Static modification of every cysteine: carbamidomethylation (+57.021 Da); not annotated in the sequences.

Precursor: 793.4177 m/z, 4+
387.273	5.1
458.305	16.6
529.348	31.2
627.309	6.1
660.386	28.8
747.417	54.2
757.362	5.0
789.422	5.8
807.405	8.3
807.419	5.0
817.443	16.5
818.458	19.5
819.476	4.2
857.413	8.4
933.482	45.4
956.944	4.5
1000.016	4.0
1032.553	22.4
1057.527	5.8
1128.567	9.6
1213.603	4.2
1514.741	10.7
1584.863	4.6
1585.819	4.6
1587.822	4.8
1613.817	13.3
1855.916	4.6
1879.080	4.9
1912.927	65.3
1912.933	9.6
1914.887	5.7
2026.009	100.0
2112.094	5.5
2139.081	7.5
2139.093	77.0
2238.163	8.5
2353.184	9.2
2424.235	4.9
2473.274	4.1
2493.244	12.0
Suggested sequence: VAMVNSDKGITNFHVPSDIIVDASMAALVR [0.90]
Modifications: none; Elemental formula: C138H228N38O43S2; Monoisotopic mass: 3169.6264 Da; Precursor error: +4.8 ppm; Intensity explained: 81%; Backbone bonds with an ion: 12 of 29; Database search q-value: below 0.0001
Interpreted peaks:
2026.009	b19
2139.093	b20
1912.927	b18
747.417	y7
933.482	y9
529.348	y5
660.386	y6
1032.553	y10
818.458	y8
458.305	y4
1613.817	b15
2493.244	b24-H2O
1514.741	b14
2353.184	b22
2238.163	b21
807.405	b15++
387.273	y3
2424.235	b23
1585.819	precursor++
1213.603	b12-NH3

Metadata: Sample: Chryseobacterium nematophagum. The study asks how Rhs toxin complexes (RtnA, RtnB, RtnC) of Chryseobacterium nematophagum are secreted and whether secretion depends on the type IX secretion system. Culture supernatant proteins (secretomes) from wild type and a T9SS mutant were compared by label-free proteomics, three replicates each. The sample: material: culture supernatant (secreted proteins); genotype: wild type; time: overnight culture; extract: TCA precipitation. The protein sample was treated with trypsin for digestion. Spectra were acquired on timsTOF HT.